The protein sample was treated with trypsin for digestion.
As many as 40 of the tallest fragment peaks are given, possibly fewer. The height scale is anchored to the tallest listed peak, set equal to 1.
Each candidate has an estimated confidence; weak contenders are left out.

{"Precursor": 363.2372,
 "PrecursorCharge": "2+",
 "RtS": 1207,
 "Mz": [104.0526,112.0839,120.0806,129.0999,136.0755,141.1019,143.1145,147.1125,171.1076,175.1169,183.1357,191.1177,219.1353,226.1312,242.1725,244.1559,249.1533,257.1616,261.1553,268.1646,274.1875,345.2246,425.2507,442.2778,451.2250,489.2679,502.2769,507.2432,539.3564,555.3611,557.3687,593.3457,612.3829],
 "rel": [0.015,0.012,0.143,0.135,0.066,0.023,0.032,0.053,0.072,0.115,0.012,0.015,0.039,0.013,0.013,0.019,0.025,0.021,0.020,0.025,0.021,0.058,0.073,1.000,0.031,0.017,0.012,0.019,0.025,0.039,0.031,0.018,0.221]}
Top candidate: LGIPAVR
Estimated confidence: very high
Calculated monoisotopic mass: 724.4596 Da
Explained intensity: 65%
Backbone bonds with an ion: 6 of 6
Precursor neutral mass: 724.460 Da
Order not fixed by the main ion series: none
Fragment annotation:
ion	m/z
y1	175.1169
y2-NH3	257.1616
int. GIP	268.1646
y2	274.1875
y3	345.2246
y4-NH3	425.2507
y4	442.2778
y5	555.3611
y6	612.3829